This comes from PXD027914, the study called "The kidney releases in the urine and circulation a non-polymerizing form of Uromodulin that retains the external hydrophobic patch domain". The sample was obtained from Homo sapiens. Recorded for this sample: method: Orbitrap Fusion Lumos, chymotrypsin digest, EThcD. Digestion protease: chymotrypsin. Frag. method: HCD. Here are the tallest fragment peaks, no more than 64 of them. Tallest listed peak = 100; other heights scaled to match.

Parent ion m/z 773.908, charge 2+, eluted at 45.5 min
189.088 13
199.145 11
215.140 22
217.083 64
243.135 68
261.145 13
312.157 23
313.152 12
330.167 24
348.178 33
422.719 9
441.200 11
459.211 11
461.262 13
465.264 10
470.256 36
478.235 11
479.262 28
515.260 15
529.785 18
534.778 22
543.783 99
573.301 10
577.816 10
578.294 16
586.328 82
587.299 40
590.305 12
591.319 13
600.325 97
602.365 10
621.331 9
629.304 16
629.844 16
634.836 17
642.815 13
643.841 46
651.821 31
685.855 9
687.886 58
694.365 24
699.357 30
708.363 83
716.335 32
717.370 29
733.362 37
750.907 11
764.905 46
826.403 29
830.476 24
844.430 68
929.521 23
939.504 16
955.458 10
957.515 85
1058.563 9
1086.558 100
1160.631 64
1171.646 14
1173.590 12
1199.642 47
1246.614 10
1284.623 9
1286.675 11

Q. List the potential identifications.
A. GDSVRNSKIEISEL (0.99)

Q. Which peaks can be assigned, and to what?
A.
  189.088 internal SE-CO
  217.083 internal SE
  243.135 y2-H2O
  261.145 y2
  330.167 y3-H2O
  348.178 y3
  422.719 b8++
  459.211 internal EISE
  461.262 y4
  470.256 b9-H2O++
  479.262 b9++
  515.260 b5
  534.778 b10-H2O++
  543.783 b10++
  586.328 y10-NH3++
  590.305 y5
  591.319 b11-H2O++
  600.325 b11++
  629.304 b6
  634.836 b12-H2O++
  643.841 b12++
  687.886 y12++
  699.357 b13-H2O++
  708.363 b13++
  716.335 b7
  764.905 prec-H2O++
  844.430 b8
  929.521 a9
  939.504 b9-H2O
  957.515 b9
  1058.563 a10
  1086.558 b10
  1171.646 y10-NH3
  1199.642 b11
  1286.675 b12

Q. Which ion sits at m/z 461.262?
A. m/z 461.262 corresponds to y4, i.e. the last 4 residues (ISEL), charge 1+.

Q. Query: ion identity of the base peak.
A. The peak at m/z 1086.558 comes from b10, that is, the first 10 residues (GDSVRNSKIE), charge 1+.